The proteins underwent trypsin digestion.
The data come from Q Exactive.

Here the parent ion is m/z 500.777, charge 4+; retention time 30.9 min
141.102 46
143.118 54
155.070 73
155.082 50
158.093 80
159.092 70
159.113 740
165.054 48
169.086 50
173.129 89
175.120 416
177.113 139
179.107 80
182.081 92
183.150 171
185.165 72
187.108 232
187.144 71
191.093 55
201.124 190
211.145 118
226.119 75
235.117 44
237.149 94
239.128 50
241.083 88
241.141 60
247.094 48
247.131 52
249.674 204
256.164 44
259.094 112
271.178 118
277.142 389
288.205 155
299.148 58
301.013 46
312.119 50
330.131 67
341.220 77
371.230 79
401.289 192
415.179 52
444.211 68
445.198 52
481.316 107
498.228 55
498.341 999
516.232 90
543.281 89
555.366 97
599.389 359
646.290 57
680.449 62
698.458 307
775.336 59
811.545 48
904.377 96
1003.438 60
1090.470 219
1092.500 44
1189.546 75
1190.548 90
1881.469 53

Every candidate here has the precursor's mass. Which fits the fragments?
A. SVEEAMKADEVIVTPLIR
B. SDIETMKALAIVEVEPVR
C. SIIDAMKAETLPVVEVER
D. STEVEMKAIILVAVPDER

Candidate A.

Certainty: 0.99
Annotation:
498.341 → y4+
159.113 → a2+
175.120 → y1+
599.389 → y5+
698.458 → y6+
187.108 → b2+
1090.470 → b10+
249.674 → y4++
401.289 → y3+
201.124 → internal-VT
183.150 → internal-PL-CO
288.205 → y2+
211.145 → internal-PL
271.178 → y2-NH3+
259.094 → internal-EE
481.316 → y4-NH3+
1190.548 → b11+ iso1
516.232 → b5+
173.129 → internal-VT-CO
241.083 → internal-EE-H2O
158.093 → y1-NH3+
341.220 → y6-NH3++
1189.546 → b11+
444.211 → internal-KADE
330.131 → internal-EEA
680.449 → y6-H2O+
445.198 → b4+
312.119 → internal-EEA-H2O
811.545 → y7+